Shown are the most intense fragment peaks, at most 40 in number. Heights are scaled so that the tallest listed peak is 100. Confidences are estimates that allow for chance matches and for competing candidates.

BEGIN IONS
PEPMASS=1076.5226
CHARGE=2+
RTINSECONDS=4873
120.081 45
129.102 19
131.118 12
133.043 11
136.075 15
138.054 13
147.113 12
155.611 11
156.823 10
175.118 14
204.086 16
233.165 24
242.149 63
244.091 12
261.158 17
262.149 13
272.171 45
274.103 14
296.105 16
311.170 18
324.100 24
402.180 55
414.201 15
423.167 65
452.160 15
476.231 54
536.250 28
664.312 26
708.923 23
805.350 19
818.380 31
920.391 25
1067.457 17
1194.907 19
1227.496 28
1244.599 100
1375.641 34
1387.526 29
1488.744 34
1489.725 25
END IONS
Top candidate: IQC[Carbamidomethyl]YVLMGANLANEVAEEK (90%)
Monoisotopic mass: 2151.0340 Da | Matched intensity: 53% | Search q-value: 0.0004 | Species: Apis mellifera | Precursor neutral mass: 2151.031 Da | Residues whose order the peaks leave open: I1-Q2, Y4-V5, G8-A12, N13-V15, A16-E18
Annotated peaks:
ion	m/z
y(1)-18	129.10
C(cam) immonium	133.04
Y immonium	136.08
y(1)	147.11
b(2)	242.15
b(3)	402.18
int. C[Carbamidomethyl]YV	423.17
int. QC[Carbamidomethyl]Y	452.16
y(4)	476.23
int. C[Carbamidomethyl]YVL	536.25
b(5)	664.31
y(7)	818.38
y(12)	1244.60
y(13)	1375.64
y(14)	1488.74
Looks chimeric with: FLTGDTMC[Carbamidomethyl]C[Carbamidomethyl]FDC[Carbamidomethyl]ELMPR, 2+, precursor 1076.93. Ions: y(1) 175.12, b(2) 261.16, y(2) 272.17, y(7) 920.39, y(8) 1067.46, y(9) 1227.50, y(10) 1387.53

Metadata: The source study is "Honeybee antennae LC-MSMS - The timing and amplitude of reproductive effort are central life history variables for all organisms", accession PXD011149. Source species: Apis mellifera. Digestion protease: trypsin. The data come from Q Exactive.